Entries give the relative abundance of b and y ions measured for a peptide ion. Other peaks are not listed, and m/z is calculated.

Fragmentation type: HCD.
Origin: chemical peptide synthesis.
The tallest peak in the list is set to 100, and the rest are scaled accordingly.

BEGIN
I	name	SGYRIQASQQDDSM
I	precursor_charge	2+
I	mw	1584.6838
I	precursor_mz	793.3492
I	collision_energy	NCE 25
MZ;int;Ion
145.061;2;b2
150.058;20;y1
237.090;44;y2
308.124;2;b3
352.117;8;y3
432.222;4;b8²⁺
464.225;28;b4
467.144;10;y4
496.251;9;b9²⁺
560.281;15;b10²⁺
577.309;33;b5
595.203;33;y5
617.794;13;b11²⁺
675.308;34;b12²⁺
705.368;100;b6
718.824;49;b13²⁺
723.261;15;y6
776.405;99;b7
810.293;19;y7
863.437;52;b8
881.331;19;y8
991.496;77;b9
1009.389;9;y9
1119.554;52;b10
1122.473;6;y10
1234.581;24;b11
1278.574;4;y11
1349.608;23;b12
1436.640;4;b13
END

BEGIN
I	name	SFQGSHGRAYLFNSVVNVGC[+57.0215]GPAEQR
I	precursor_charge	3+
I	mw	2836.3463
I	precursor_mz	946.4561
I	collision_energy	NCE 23
MZ;int;Ion
175.119;10;y1
303.178;11;y2
432.220;3;y3
544.251;5;y10²⁺
546.255;8;b10²⁺
593.785;5;y11²⁺
600.310;11;y5
602.797;14;b11²⁺
644.279;3;b6
657.331;23;y6
676.331;10;b12²⁺
733.352;18;b13²⁺
776.868;51;b14²⁺
817.391;59;y15²⁺
826.402;41;b15²⁺
874.384;100;y8
875.937;50;b16²⁺
928.438;20;b9
932.958;47;b17²⁺
973.452;28;y9
982.492;50;b18²⁺
1011.003;11;b19²⁺
1087.495;56;y10
1091.018;5;b20²⁺
1091.502;14;b10
1097.545;7;y20²⁺
1119.529;7;b21²⁺
1166.074;5;y21²⁺
1186.563;49;y11
1204.586;10;b11
1238.101;6;y23²⁺
1268.095;4;b24²⁺
1285.632;6;y12
1351.654;5;b12
1372.664;4;y13
1465.697;4;b13
1486.707;5;y14
END

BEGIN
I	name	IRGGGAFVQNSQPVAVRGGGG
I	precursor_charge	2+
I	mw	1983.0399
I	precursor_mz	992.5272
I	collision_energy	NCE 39
MZ;int;Ion
133.061;4;y2
247.104;5;y4
270.192;24;b2
327.214;7;b3
403.205;36;y5
500.770;6;b10²⁺
502.273;17;y6
544.286;18;b11²⁺
573.310;32;y7
608.315;8;b12²⁺
659.362;41;b7
672.379;6;y8
758.431;43;b8
769.432;100;y9
869.479;18;b17²⁺
886.489;30;b9
897.490;18;y10
935.985;8;y20²⁺
984.522;45;y11
1000.532;20;b10
1087.564;19;b11
1098.565;30;y12
1215.623;52;b12
1226.624;54;y13
1325.692;31;y14
1472.760;19;y15
1714.862;24;y19
END

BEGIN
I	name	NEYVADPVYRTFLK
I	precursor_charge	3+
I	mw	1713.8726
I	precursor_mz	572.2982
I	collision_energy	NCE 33
MZ;int;Ion
147.113;22;y1
204.136;8;y3²⁺
244.093;34;b2
260.197;8;y2
407.156;19;b3
463.777;1;y7²⁺
512.303;100;y8²⁺
569.816;15;y9²⁺
605.335;34;y10²⁺
654.869;24;y11²⁺
664.414;4;y5
736.401;16;y12²⁺
827.477;15;y6
926.546;6;y7
1023.599;48;y8
1138.625;7;y9
1209.663;14;y10
END

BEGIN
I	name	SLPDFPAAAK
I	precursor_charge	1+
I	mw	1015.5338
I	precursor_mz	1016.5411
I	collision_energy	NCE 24
MZ;int;Ion
289.187;2;y3
457.277;84;y5
560.271;7;b5
604.345;69;y6
657.324;4;b6
719.372;2;y7
728.361;5;b7
799.398;19;b8
816.425;100;y8
870.436;25;b9
END

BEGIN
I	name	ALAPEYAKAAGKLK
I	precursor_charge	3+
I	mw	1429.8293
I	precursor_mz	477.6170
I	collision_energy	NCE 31
MZ;int;Ion
147.113;7;y1
185.128;57;b2
256.166;9;b3
258.679;1;y5²⁺
260.197;7;y2
294.197;1;y6²⁺
358.245;1;y7²⁺
388.292;1;y3
393.763;1;y8²⁺
445.313;3;y4
475.295;8;y9²⁺
516.350;5;y5
539.816;9;y10²⁺
587.388;10;y6
588.343;100;y11²⁺
623.861;97;y12²⁺
680.403;4;y13²⁺
715.482;6;y7
786.520;6;y8
915.493;1;b9
949.583;7;y9
1078.625;3;y10
1175.678;1;y11
END

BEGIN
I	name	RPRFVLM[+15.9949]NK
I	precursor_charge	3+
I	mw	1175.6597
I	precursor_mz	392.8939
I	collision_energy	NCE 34
MZ;int;Ion
147.113;30;y1
205.635;26;b3²⁺
254.161;10;b2
261.156;16;y2
279.169;21;b4²⁺
328.703;68;b5²⁺
385.245;100;b6²⁺
408.191;4;y3
410.262;2;b3
458.763;19;b7²⁺
510.787;5;y8²⁺
515.784;5;b8²⁺
521.275;8;y4
620.344;1;y5
656.399;9;b5
769.483;8;b6
END

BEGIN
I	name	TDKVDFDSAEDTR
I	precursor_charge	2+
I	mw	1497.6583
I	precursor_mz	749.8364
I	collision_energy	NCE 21
MZ;int;Ion
175.119;1;y1
217.082;2;b2
276.167;100;y2
345.177;22;b3
391.194;6;y3
444.245;49;b4
520.236;6;y4
559.272;28;b5
591.273;4;y5
641.799;71;y11²⁺
678.305;34;y6
699.313;7;y12²⁺
706.341;18;b6
793.332;22;y7
821.368;23;b7
908.400;3;b8
940.401;28;y8
979.437;4;b9
1055.428;74;y9
1108.479;5;b10
1154.496;37;y10
1223.506;66;b11
1282.591;3;y11
1324.554;2;b12
END

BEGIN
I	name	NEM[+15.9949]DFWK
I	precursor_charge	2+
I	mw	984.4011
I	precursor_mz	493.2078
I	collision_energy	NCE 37
MZ;int;Ion
147.113;73;y1
244.093;16;b2
333.192;100;y2
480.261;48;y3
506.155;3;b4
595.287;48;y4
742.323;21;y5
871.365;3;y6
END

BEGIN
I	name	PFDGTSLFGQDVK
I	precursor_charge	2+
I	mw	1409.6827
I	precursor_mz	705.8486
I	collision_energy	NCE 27
MZ;int;Ion
147.113;32;y1
245.128;58;b2
246.181;40;y2
360.155;53;b3
361.208;13;y3
417.177;11;b4
518.225;17;b5
546.288;41;y5
693.357;50;y6
718.341;12;b7
806.441;27;y7
893.473;51;y8
994.520;18;y9
1051.542;51;y10
1165.516;26;b11
1166.569;100;y11
1313.637;38;y12
END

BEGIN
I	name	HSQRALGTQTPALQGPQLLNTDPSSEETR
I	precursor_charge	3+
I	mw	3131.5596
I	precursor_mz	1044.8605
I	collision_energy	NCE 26
MZ;int;Ion
175.119;6;y1
225.098;5;b2
276.167;14;y2
405.209;5;y3
490.257;6;b9²⁺
540.781;19;b10²⁺
580.295;4;b5
589.307;5;b11²⁺
621.284;4;y5
624.826;27;b12²⁺
681.368;25;b13²⁺
693.379;10;b6
745.397;40;b14²⁺
750.401;3;b7
773.908;23;b15²⁺
793.886;20;y14²⁺
805.369;100;y7
822.397;16;y15²⁺
886.464;31;b17²⁺
920.396;20;y8
943.006;34;b18²⁺
979.507;9;b9
999.548;31;b19²⁺
1021.443;19;y9
1027.013;19;y19²⁺
1056.569;9;b20²⁺
1080.554;25;b10
1135.486;41;y10
1164.606;20;b22²⁺
1248.570;38;y11
1489.787;18;b14
1546.808;9;b15
1586.766;10;y14
1643.787;14;y15
END

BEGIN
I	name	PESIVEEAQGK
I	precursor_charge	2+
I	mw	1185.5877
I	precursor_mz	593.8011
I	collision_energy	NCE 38
MZ;int;Ion
147.113;29;y1
204.134;44;y2
227.103;100;b2
314.135;79;b3
332.193;35;y3
403.230;49;y4
427.219;16;b4
526.287;4;b5
532.273;34;y5
655.330;4;b6
661.315;39;y6
760.384;44;y7
873.468;12;y8
960.500;39;y9
1089.542;13;y10
END

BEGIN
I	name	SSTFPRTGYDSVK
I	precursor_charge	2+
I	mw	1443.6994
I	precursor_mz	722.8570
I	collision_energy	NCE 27
MZ;int;Ion
147.113;90;y1
246.181;20;y2
276.119;11;b3
333.213;82;y3
423.187;4;b4
448.240;4;y4
511.767;22;y9²⁺
585.301;20;y10²⁺
600.270;20;b11²⁺
635.825;42;y11²⁺
676.341;5;b6
679.341;14;y12²⁺
769.373;8;y7
834.410;4;b8
997.474;11;b9
1022.527;54;y9
1112.501;100;b10
1169.595;9;y10
1199.533;57;b11
1298.601;89;b12
END